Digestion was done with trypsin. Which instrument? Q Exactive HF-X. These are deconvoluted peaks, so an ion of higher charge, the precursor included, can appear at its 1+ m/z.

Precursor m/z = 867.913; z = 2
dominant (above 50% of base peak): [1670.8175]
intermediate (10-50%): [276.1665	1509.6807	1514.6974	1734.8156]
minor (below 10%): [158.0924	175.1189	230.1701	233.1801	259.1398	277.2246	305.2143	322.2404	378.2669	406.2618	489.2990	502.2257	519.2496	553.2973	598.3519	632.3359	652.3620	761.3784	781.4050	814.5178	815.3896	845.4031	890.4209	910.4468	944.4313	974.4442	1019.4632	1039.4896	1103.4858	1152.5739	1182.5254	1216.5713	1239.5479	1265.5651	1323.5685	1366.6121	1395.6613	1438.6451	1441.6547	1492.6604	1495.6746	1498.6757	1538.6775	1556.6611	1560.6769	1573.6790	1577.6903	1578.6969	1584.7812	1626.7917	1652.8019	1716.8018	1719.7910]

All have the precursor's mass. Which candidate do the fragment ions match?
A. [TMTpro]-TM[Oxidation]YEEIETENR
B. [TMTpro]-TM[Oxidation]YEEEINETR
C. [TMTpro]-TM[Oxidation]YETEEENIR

B, i.e. [TMTpro]-TM[Oxidation]YEEEINETR. b and y ions with a match: 12 for A, 14 for B and 8 for C.

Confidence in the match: 99%
Peak labels: 158.0924 is y1-NH3, 175.1189 is y1, 259.1398 is y2-NH3, 276.1665 is y2, 305.2143 is whole tag, 378.2669 is a1, 406.2618 is b1, 489.2990 is b2-CH4SO, 502.2257 is y4-NH3, 519.2496 is y4, 553.2973 is b2, 632.3359 is y5, 652.3620 is b3-CH4SO, 761.3784 is y6, 781.4050 is b4-CH4SO, 845.4031 is b4, 890.4209 is y7, 910.4468 is b5-CH4SO, 974.4442 is b5, 1019.4632 is y8, 1039.4896 is b6-CH4SO, 1103.4858 is b6, 1152.5739 is b7-CH4SO, 1182.5254 is y9, 1216.5713 is b7, 1265.5651 is y10-CH4SO, 1395.6613 is b9-CH4SO, 1441.6547 is b9-H2O, 1734.8156 is precursor